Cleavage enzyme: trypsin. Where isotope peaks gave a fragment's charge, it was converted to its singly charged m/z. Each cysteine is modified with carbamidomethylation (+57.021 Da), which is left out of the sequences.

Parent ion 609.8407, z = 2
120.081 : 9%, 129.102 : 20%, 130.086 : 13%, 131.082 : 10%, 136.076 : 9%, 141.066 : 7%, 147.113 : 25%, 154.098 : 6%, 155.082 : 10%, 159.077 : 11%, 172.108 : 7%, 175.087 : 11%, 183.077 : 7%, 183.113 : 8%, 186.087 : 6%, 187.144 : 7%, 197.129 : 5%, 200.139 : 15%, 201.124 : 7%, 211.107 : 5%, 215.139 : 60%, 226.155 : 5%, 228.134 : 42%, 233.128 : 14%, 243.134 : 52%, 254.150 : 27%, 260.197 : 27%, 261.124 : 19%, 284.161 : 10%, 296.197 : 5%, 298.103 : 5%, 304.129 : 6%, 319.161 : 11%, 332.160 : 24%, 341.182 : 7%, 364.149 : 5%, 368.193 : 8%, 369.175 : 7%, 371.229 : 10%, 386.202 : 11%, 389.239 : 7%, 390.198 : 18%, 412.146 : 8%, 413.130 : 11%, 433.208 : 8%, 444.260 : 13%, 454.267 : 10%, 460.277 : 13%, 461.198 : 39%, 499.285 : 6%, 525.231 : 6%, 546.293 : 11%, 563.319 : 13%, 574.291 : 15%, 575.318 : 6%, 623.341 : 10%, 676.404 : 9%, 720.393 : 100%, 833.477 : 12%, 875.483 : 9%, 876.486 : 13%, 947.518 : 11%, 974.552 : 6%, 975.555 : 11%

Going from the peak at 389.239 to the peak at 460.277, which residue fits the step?
Measured gap 71.038 versus residue mass 71.037: a match to alanine (A).

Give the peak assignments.
y6: 720.39
b3-H2O: 254.15
y2: 260.20
y1: 147.11
internal PYA: 332.16
y1-H2O: 129.10
internal PYAEL: 574.29
y4: 460.28
y1-NH3: 130.09
y7: 833.48
b4: 386.20
b2: 159.08
y8: 947.52
y5: 623.34
y3-H2O: 371.23
a2: 131.08
imm(Y): 136.08
b4-H2O: 368.19
b2-H2O: 141.07
y3: 389.24
b4-NH3: 369.18
b5: 499.29
internal YAE: 364.15

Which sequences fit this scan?
1) GTLNIPYAELK	99%

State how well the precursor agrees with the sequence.
Calculated m/z 609.8401 implies an error of +1.0 ppm.

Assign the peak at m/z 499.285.
m/z 499.285 is b5: the first 5 residues (GTLNI), charge 1+.

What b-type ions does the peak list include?
b2, b4 and b5.

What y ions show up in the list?
y1, y2, y3, y4, y5, y6, y7 and y8.